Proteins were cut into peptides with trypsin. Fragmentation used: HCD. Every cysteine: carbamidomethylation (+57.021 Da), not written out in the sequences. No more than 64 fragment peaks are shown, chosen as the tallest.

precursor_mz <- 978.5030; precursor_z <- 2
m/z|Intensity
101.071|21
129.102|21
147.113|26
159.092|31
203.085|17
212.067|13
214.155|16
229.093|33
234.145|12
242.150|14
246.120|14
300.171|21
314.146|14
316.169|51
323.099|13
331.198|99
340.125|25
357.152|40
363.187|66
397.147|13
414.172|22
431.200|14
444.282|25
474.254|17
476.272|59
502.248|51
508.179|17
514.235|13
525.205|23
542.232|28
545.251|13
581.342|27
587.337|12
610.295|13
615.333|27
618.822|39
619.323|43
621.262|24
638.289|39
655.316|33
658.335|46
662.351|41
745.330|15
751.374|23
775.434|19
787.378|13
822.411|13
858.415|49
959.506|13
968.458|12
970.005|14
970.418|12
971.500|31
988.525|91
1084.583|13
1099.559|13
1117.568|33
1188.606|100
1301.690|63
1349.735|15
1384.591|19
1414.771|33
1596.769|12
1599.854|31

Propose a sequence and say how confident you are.
NNQGQLIAEPFYHLPSK (prob. 99%)

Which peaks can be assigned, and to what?
1188.606 = y(10), 331.198 = y(3), 988.525 = y(8), 1301.690 = y(11), 658.335 = internal PFYHL, 357.152 = b(3), 638.289 = b(6)-17, 655.316 = b(6), 229.093 = b(2), 1117.568 = y(9), 1414.771 = y(12), 1599.854 = y(14), 971.500 = y(8)-17, 542.232 = b(5), 581.342 = y(5), 147.113 = y(1), 444.282 = y(4), 340.125 = b(3)-17, 751.374 = b(7)-17, 525.205 = b(5)-17, 414.172 = b(4), 101.071 = imm(Q), 129.102 = y(1)-18, 214.155 = internal QL-28, 314.146 = internal QGQ, 242.150 = internal QL, 545.251 = internal PFYH, 212.067 = b(2)-17, 1099.559 = y(9)-18, 822.411 = b(8)-17, 514.235 = a(5), 397.147 = b(4)-17, 234.145 = y(2)

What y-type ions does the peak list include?
y1, y2, y3, y4, y5, y8, y9, y10, y11, y12 and y14.

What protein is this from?
Protein polybromo-1 (PBRM1, Q86U86), residues 398 to 414.

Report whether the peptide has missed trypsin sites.
No, none.